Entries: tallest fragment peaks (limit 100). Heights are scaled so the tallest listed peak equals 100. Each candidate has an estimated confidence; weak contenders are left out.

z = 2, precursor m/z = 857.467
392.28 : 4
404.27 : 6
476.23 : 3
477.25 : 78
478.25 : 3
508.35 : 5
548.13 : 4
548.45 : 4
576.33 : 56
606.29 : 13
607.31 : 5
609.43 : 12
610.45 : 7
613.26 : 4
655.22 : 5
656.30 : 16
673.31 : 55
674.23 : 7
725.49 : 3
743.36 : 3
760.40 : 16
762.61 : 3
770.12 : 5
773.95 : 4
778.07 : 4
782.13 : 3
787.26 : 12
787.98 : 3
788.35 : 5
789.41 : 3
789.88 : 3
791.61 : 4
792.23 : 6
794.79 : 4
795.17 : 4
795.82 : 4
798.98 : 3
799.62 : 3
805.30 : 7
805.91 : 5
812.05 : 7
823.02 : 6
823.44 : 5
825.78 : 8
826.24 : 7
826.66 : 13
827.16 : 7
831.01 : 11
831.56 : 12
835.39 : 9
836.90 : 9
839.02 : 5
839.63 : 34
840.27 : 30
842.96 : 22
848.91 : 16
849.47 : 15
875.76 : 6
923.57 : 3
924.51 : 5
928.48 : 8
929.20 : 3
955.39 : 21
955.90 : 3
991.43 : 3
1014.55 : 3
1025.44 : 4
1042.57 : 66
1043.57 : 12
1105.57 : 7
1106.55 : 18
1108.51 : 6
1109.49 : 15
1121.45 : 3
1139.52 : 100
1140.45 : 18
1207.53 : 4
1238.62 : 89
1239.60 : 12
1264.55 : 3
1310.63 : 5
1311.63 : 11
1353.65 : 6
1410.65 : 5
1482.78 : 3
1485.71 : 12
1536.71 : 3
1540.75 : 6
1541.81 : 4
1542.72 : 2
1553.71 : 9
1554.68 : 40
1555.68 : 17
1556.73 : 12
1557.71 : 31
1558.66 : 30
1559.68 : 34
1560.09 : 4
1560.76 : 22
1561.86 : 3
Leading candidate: [+304.2071]-VSDNAAQDTGK[+304.2071]
Estimated confidence: 0.90
Modified residues: a TMTpro tag on the N-terminus and a TMTpro tag on K11
Molecular formula: C59[13C]14H122N16[15N]4O26
Matched intensity: 7%
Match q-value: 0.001
Precursor neutral mass: 1712.919 Da
Peaks accounted for: 404.27 -> b1 | 508.35 -> y2 | 606.29 -> b3 | 607.31 -> b3 M+1 | 609.43 -> y3 | 656.30 -> y10 2+ | 791.61 -> b5 | 835.39 -> y5-NH3 | 923.57 -> y6 | 1105.57 -> b8 | 1108.51 -> y8 | 1310.63 -> y10

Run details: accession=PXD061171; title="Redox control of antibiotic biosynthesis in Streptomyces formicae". Material from Streptomyces formicae was analysed. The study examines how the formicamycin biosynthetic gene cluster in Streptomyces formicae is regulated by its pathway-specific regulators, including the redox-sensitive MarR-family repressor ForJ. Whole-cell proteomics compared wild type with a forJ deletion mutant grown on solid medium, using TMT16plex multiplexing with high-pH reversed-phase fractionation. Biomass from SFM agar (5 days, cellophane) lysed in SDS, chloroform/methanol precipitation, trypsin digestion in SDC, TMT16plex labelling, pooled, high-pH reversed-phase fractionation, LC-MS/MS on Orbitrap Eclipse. Sample conditions: material: whole-cell biomass; medium: SFM agar; time: 5 days growth. Digestion enzyme: trypsin. Fragment spectra were generated by CID and measured on Orbitrap Eclipse. MS2 resolution: low (0.5 m/z tolerance).